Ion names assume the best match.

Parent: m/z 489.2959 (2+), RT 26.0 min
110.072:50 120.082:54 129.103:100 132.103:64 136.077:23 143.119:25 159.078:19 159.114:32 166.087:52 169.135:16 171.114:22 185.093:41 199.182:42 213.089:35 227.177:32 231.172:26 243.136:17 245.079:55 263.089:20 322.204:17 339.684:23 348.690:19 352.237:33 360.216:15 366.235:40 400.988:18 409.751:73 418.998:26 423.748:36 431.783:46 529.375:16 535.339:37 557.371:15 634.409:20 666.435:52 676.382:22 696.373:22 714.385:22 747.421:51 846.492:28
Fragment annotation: 132.103 is y1; 231.172 is y2; 529.375 is y5; 666.435 is y6; 431.783 is y8++; 213.089 is b2; 676.382 is b6; 747.421 is b7; 846.492 is b8; 423.748 is b8++; 185.093 is a2; 110.072 is imm. H
Putative peptide: DPVHKVAVI (prob. 0.99)
Mods: none
Chemical formula: C45H76N12O12
Precursor mass error: +6.8 ppm
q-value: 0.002
Taxon: Homo sapiens
Measured neutral mass: 976.577 Da

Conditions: Sample source (organism): Homo sapiens. Sample conditions: strain: Karpas-1106P; material: cells (cell line); health: primary mediastinal large B-cell lymphoma; extract: HLA class-I bound peptides (W6/32 immunopurification). Which protease was used? None; the peptides were measured undigested. How were the spectra acquired? On Q Exactive, using HCD.